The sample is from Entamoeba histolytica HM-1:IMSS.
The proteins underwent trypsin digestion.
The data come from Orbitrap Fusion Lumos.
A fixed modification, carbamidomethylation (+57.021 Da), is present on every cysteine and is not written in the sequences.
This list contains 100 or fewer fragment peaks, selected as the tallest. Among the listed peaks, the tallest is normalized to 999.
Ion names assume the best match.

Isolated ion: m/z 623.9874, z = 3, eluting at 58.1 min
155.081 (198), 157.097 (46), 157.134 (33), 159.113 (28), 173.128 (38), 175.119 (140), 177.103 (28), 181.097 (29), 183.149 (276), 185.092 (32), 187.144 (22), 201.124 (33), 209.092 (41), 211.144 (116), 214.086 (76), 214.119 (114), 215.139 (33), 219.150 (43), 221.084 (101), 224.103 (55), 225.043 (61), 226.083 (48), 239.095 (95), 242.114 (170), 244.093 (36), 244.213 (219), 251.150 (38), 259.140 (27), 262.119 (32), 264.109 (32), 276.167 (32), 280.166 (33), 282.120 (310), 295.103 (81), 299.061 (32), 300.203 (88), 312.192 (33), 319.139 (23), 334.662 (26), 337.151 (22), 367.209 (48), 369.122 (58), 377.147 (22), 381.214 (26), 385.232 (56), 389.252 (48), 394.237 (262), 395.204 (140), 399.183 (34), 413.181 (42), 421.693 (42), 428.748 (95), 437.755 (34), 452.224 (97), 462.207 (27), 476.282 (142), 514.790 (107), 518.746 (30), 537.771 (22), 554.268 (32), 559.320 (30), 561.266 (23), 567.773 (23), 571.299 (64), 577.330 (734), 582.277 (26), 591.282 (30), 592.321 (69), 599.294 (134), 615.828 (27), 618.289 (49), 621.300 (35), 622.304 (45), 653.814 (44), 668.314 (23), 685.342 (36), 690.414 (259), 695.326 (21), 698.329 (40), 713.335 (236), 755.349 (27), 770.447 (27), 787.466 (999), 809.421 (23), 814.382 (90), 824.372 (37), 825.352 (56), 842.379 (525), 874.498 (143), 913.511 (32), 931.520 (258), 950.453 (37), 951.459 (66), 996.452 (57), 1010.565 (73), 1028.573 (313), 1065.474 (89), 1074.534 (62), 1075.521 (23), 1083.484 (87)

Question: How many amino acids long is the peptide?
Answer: Residues: 18.

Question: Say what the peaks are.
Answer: 175.119 (y1 +R); 276.167 (y2 +T); 389.252 (y3 +I); 476.282 (y4 +S); 577.330 (y5 +T); 690.414 (y6 +I); 787.466 (y7 +P); 394.237 (y7²⁺); 874.498 (y8 +S); 437.755 (y8²⁺); 931.520 (y9 +G); 1028.573 (y10 +P); 514.790 (y10²⁺); 282.120 (b3 +SGH); 395.204 (b4 +I); 452.224 (b5 +G); 599.294 (b6 +F); 713.335 (b7 +N); 842.379 (b8 +E); 421.693 (b8²⁺); 996.452 (b10 +PG); 1083.484 (b11 +S); 259.140 (y2-NH3); 559.320 (y5-H2O); 280.166 (y5-H2O²⁺); 770.447 (y7-NH3); 385.232 (y7-H2O²⁺); 428.748 (y8-H2O²⁺); 913.511 (y9-H2O); 1010.565 (y10-H2O); 264.109 (b3-H2O); 695.326 (b7-H2O); 824.372 (b8-H2O); 825.352 (b8-NH3); 413.181 (b8-NH3²⁺); 1065.474 (b11-H2O); 367.209 (a4); 571.299 (a6); 685.342 (a7); 814.382 (a8); 155.081 (PG internal); 157.097 (SP-CO internal); 173.128 (SI-CO internal); 183.149 (PI-CO internal); 185.092 (SP internal); 187.144 (IT-CO internal); 201.124 (SI internal); 211.144 (PI internal); 215.139 (IT internal); 224.103 (PGS-H2O internal); 226.083 (NE-H2O internal); 242.114 (PGS internal); 244.093 (NE internal); 251.150 (HI internal); 262.119 (FN internal); 312.192 (PIT internal); 319.139 (GFN internal)

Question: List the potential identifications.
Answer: SGHIGFNEPGSPITSITR
Estimated probability: 99%

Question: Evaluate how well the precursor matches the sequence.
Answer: The error is +1.2 ppm, given a calculated m/z of 623.9866.

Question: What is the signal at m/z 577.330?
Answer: For m/z 577.330, the assignment is y5: the last 5 residues (TSITR), charge 1+.